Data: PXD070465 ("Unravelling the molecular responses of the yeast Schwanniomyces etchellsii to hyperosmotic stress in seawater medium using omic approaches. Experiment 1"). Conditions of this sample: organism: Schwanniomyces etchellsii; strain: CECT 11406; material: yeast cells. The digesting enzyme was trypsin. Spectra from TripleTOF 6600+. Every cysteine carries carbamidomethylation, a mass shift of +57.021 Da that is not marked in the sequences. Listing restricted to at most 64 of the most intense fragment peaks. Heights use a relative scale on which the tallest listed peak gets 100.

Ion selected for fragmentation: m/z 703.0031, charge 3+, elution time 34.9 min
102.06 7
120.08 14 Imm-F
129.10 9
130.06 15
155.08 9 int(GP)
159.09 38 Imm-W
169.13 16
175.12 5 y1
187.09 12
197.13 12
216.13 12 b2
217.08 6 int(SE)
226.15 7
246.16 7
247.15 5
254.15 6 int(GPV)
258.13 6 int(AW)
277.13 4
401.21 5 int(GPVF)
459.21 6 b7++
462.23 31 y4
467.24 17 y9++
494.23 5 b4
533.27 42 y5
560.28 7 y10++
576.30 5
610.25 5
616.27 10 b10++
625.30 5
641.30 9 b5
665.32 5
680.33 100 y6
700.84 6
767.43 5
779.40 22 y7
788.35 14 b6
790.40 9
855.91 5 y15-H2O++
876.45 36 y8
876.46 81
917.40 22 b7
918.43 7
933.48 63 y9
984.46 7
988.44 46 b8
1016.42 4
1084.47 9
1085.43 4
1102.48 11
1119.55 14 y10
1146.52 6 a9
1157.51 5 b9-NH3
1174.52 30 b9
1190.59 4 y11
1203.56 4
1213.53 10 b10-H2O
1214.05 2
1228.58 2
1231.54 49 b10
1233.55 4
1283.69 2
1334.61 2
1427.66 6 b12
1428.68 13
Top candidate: SKYDFFEAWGPVFASEAR, near certain, 99%
Monoisotopic mass: 2105.9847 Da
Error: +1.3 ppm
Share of listed intensity explained: 70%
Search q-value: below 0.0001